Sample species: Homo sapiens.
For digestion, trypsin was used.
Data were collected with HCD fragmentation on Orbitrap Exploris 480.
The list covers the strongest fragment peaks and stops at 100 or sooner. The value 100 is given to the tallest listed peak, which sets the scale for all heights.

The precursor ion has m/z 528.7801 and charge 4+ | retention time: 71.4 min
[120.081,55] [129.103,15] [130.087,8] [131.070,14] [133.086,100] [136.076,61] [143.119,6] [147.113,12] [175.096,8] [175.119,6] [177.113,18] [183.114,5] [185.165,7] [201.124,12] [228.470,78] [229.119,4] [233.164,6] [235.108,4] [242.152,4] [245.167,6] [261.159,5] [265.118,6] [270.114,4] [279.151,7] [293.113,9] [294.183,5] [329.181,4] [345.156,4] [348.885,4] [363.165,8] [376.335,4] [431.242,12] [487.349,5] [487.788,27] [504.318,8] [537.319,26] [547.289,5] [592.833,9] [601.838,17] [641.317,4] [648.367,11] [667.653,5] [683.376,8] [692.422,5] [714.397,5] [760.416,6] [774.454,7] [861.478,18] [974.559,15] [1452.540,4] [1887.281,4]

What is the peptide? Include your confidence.
* FSQLAEAYEVLSDEVKRK, probability 0.99

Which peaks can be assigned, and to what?
y1 147.11
y6 774.45
y7 861.48
y7++ 431.24
y8 974.56
y8++ 487.79
y9++ 537.32
y10++ 601.84
y11++ 683.38
b2 235.11
b3 363.17
b5 547.29
y1-H2O 129.10
y1-NH3 130.09
y10-H2O++ 592.83
b3-H2O 345.16
int. LS-H2O 183.11
int. LS 201.12
int. EV 229.12
int. QL 242.15
int. YE-CO 265.12
int. YE 293.11
int. SQL 329.18
imm. F 120.08
imm. Y 136.08